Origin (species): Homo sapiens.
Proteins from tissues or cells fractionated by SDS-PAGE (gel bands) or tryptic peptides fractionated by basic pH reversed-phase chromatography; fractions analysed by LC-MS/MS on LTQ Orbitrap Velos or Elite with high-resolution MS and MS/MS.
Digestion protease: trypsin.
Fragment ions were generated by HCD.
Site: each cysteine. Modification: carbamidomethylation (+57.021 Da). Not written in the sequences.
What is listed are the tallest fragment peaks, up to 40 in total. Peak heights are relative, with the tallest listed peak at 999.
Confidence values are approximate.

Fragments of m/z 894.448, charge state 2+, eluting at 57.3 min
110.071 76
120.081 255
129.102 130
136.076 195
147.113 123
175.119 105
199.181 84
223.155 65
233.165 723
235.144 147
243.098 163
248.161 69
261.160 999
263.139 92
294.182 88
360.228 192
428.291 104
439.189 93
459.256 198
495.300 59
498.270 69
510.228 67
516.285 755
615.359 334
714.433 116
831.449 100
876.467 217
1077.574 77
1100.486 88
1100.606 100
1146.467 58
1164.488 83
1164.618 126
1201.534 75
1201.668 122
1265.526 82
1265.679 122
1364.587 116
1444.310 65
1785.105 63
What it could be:
  FLVYTSSM[Oxidation]EVVGPNTK (fairly confident)
Modifications: oxidation on M8
Molecular formula: C80H126N18O26S
Explained intensity: 47%
Source protein: 3 beta-hydroxysteroid dehydrogenase type 7 (HSD3B7, Q9H2F3)
Taxon: Homo sapiens
Neutral mass: 1786.881 Da
Stretches of unproven order: F1-L2, Y4-G12, P13-N14
Peaks accounted for:
110.071 76 ?
120.081 255 imm(F)
129.102 130 y1-H2O+
136.076 195 imm(Y)
147.113 123 y1+
175.119 105 ?
199.181 84 ?
223.155 65 ?
233.165 723 a2+
235.144 147 int(VY-CO)
243.098 163 ?
248.161 69 y2+
261.160 999 b2+
263.139 92 int(VY)
294.182 88 ?
360.228 192 b3+
428.291 104 ?
439.189 93 ?
459.256 198 y4+
495.300 59 ?
498.270 69 y5-H2O+
510.228 67 ?
516.285 755 ?
615.359 334 ?
714.433 116 ?
831.449 100 ?
876.467 217 ?
1077.574 77 ?
1100.486 88 ?
1100.606 100 ?
1146.467 58 ?
1164.488 83 ?
1164.618 126 ?
1201.534 75 ?
1201.668 122 ?
1265.526 82 ?
1265.679 122 ?
1364.587 116 ?
1444.310 65 ?
1785.105 63 ?